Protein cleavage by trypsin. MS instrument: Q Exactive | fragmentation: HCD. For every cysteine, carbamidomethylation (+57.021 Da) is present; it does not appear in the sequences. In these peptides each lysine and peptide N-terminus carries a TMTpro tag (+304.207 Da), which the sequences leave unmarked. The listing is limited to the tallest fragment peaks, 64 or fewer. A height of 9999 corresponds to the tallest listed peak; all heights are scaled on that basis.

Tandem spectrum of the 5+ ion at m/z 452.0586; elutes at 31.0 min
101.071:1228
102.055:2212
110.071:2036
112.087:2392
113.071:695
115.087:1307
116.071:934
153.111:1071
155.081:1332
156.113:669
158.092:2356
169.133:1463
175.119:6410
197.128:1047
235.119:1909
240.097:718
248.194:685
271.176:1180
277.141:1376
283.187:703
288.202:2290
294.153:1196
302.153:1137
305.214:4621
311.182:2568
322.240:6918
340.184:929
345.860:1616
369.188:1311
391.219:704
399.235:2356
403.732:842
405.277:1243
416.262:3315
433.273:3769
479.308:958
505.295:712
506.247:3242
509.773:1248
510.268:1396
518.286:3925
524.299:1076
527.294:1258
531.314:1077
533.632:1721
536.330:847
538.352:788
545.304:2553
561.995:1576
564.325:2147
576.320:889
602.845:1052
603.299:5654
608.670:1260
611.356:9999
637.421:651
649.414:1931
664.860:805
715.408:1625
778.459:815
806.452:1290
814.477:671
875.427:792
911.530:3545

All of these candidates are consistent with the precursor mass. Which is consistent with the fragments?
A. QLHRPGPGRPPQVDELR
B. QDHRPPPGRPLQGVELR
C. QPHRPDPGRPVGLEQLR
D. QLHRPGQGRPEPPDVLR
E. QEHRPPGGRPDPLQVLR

Option C: QPHRPDPGRPVGLEQLR. Matching b and y ions: 4 for A, 10 for B, 14 for C, 4 for D and 4 for E.

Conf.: 0.99
Assignments:
| m/z | ion |
|---|---|
| 101.07 | imm(Q) |
| 102.06 | imm(E) |
| 110.07 | imm(H) |
| 112.09 | imm(R-NH3) |
| 155.08 | int PG |
| 158.09 | y1-NH3 |
| 169.13 | int PV-CO |
| 175.12 | y1 |
| 197.13 | int PV |
| 235.12 | int PH |
| 271.18 | y2-NH3 |
| 288.20 | y2 |
| 305.21 | cleaved tag |
| 311.18 | int PGR |
| 345.86 | b6 3+ |
| 369.19 | int RPD |
| 391.22 | int PHR |
| 399.24 | y3-NH3 |
| 403.73 | b4-NH3 2+ |
| 405.28 | a1 |
| 416.26 | y3 |
| 433.27 | b1 |
| 506.25 | int HRPD |
| 509.77 | b6-NH3 2+ |
| 518.29 | b6 2+ |
| 527.29 | y4-H2O |
| 533.63 | b12 3+ |
| 545.30 | y4 |
| 564.33 | int PGRPVG |
| 576.32 | y15 3+ |
| 602.85 | y11-NH3 2+ |
| 603.30 | int PHRPD |
| 608.67 | y16 3+ |
| 611.36 | y11 2+ |
| 664.86 | b9-NH3 2+ |
| 715.41 | y6 |
| 806.45 | b4-NH3 |
| 814.48 | y7 |
| 911.53 | y8 |